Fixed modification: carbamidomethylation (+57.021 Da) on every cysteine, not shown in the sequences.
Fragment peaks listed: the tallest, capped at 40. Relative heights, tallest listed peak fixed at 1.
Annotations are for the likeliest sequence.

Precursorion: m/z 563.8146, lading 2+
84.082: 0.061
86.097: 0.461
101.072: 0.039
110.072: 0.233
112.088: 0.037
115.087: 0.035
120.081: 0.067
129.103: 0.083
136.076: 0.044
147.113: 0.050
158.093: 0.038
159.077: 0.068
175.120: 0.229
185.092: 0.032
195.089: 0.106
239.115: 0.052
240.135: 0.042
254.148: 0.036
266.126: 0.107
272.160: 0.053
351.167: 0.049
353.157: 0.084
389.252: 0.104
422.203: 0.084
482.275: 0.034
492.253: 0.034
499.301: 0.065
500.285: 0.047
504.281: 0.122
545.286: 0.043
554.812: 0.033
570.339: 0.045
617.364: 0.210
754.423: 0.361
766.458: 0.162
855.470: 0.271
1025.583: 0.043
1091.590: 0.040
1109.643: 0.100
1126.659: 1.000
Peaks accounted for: 175.120 y1 +R; 389.252 y3 +TL; 504.281 y4 +D; 617.364 y5 +I; 754.423 y6 +H; 855.470 y7 +T; 1025.583 y9 +GL; 159.077 b2 +TG; 272.160 b3 +L; 158.093 y1-NH3; 254.148 b3-H2O; 492.253 b5-H2O; 554.812 precursor-H2O++; 239.115 TH internal; 86.097 immonium L/I; 110.072 immonium H; 112.088 immonium R-NH3
Match: TGLTHIDTLR
Match confidence: confident, 99%
Elemental formula: C48H83N15O16
Monoisotopic mass: 1125.6142 Da
Matched intensity: 50%
Cleavages seen: 8 of 9
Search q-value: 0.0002
Protein match: Linear gramicidin synthase subunit B (lgrB1, A0ABY3YSQ8)
Location: 917-926
Species: Streptomyces rimosus
Neutral mass: 1125.615 Da
Order not shown by the fragments: T8-L9

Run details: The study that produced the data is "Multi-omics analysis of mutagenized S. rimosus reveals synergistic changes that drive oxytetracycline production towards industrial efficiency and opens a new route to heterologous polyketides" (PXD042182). Sample source (organism): Streptomyces rimosus subsp. rimosus. Digestion protease: trypsin. The instrument used was Q Exactive HF. Charge deconvolution was applied to those fragments whose charge was readable.